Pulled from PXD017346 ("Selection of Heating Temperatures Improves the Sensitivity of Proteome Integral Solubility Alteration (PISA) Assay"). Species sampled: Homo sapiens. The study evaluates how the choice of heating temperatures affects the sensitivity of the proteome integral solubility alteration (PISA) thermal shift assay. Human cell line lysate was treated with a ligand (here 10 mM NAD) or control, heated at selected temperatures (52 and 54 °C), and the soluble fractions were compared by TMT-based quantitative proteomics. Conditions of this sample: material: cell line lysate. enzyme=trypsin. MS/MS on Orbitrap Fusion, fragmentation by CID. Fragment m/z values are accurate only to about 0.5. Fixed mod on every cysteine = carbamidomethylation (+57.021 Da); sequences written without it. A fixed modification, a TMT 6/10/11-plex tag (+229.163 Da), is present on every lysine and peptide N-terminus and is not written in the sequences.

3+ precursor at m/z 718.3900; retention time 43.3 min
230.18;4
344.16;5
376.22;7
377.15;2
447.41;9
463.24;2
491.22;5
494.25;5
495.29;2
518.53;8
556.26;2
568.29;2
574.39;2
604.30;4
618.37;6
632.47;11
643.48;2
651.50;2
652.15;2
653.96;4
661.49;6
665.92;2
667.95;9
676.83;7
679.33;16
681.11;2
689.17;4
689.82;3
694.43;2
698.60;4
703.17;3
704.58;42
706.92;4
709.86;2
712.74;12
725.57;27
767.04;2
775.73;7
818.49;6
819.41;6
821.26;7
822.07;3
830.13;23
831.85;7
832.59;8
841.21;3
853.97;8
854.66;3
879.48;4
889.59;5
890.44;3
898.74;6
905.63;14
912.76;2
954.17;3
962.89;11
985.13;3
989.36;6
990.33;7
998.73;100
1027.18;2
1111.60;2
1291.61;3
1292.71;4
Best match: NFINNPLAQADWAAK + a sodium ion in place of a proton (+21.982 Da) (site open)
Confidence in the match: 90%
From protein: Myosin-9 (MYH9, P35579); Protein positions: 15-29; Taxon: Homo sapiens; Precursor neutral mass: 2152.148 Da
Ion assignments:
* 447.41 = y(2)
* 518.53 = y(3)
* 661.49 = y(10)++
* 704.58 = y(4)
* 712.74 = p-H2O+++
* 725.57 = b(11)++
* 775.73 = y(12)++
* 818.49 = b(12)++
* 832.59 = b(5)
* 889.59 = b(14)++
* 905.63 = y(14)++
* 1111.60 = y(8)